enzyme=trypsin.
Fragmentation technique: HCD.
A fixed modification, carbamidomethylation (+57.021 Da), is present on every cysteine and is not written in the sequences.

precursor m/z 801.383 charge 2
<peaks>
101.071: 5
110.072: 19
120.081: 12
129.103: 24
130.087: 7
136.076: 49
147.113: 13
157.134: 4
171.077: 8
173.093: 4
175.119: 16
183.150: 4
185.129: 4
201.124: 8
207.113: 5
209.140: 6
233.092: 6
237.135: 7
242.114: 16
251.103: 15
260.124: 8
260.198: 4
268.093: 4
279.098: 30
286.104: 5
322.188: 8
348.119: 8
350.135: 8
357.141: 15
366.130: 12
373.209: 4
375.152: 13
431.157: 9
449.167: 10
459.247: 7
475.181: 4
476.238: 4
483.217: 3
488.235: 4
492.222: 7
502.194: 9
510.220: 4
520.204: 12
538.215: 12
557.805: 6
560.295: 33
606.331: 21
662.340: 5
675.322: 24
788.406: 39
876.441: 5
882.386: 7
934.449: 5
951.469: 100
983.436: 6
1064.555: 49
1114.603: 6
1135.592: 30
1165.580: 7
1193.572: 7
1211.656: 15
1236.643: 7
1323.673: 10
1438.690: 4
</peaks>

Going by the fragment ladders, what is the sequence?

Precursor m/z 801.383, charge 2+, neutral mass 1600.751 Da.

The y ions, taken from the C-terminus, build up from water plus a proton (19.018):
y1 175.119: +156.101 = R
y2 322.188: +147.069 = F
y3 459.247: +137.059 = H
y4 560.295: +101.048 = T
y5 675.322: +115.027 = D
y6 788.406: +113.084 = L/I
y7 951.469: +163.063 = Y
y8 1064.555: +113.086 = L/I
y9 1135.592: +71.037 = A
y10 1236.643: +101.051 = T
y11 1323.673: +87.030 = S
y12 1438.690: +115.017 = D
End of the y ladder to MH+: 163.07 = Y

b ladder, read from the N-terminal end, beginning with a proton (1.007):
b2 279.098: +278.091 = possibly D + Y, or F + M, or M + M(+15.99) (order not shown)
b3 366.130: +87.032 = S
b5 538.215: +172.085 = possibly A + T (order not shown)

The spectrum is assigned to YDSTAIYLDTHFR, calculated mass 1600.752 Da. Telling L from I takes more than these masses.

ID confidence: 99%
Matched peaks: y7 951.47, immonium Y 136.08, y8 1064.56, y6 788.41, y4 560.30, b2 279.10, y9 1135.59, y5 675.32, immonium H 110.07, y1 175.12, int(STA-H2O) 242.11, a2 251.10, int(DSTA) 375.15, b5 538.22, b3 366.13, b5-H2O 520.20, immonium F 120.08, y11 1323.67, b4-H2O 449.17, int(STA) 260.12, b3-H2O 348.12, y2 322.19, y10 1236.64, y3 459.25, y7-NH3 934.45, y11²⁺ 662.34, a5 510.22, int(AI) 185.13, int(TA) 173.09, int(STAI) 373.21, y7²⁺ 476.24, y12 1438.69, int(AI-CO) 157.13
Likely co-fragmented peptide: RQPCAGPDTPIPPASHFSLSLR (3+, m/z 802.08): b8 882.39, b9 983.44, y10 1114.60, b11 1193.57, y11 1211.66